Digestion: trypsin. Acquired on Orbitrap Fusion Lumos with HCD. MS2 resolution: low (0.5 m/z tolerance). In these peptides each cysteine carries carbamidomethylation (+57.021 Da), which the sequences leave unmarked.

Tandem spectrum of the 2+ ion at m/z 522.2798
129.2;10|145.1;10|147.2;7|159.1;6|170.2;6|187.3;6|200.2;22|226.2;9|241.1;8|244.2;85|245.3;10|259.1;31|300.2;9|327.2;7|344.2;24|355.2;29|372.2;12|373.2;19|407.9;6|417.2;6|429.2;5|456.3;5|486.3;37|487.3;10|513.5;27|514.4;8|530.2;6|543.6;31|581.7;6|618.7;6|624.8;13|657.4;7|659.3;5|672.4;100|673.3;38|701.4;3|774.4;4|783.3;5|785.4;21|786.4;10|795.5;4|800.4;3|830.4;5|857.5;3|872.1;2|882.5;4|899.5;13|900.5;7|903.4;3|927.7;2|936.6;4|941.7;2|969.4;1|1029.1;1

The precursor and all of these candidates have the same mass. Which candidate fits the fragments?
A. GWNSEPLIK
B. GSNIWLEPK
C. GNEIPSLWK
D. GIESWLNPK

B, GSNIWLEPK. Per candidate, the matched b and y ions number 6 for A, 11 for B, 3 for C and 5 for D.

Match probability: 99%
Explained peaks: 129.2 is y1-18 | 145.1 is b2 | 147.2 is y1 | 159.1 is W immonium | 226.2 is y2-18 | 241.1 is b3-18 | 244.2 is y2 | 259.1 is b3 | 344.2 is a4 | 355.2 is y3-18 or b4-17 | 372.2 is b4 | 373.2 is y3 | 486.3 is y4 | 487.3 is y4 M+1 | 513.5 is prec-18(2+) | 530.2 is a5 | 672.4 is y5 | 673.3 is y5 M+1 | 783.3 is b7-17 | 785.4 is y6 | 786.4 is y6 M+1 | 800.4 is b7 | 882.5 is y7-17 | 899.5 is y7 | 900.5 is y7 M+1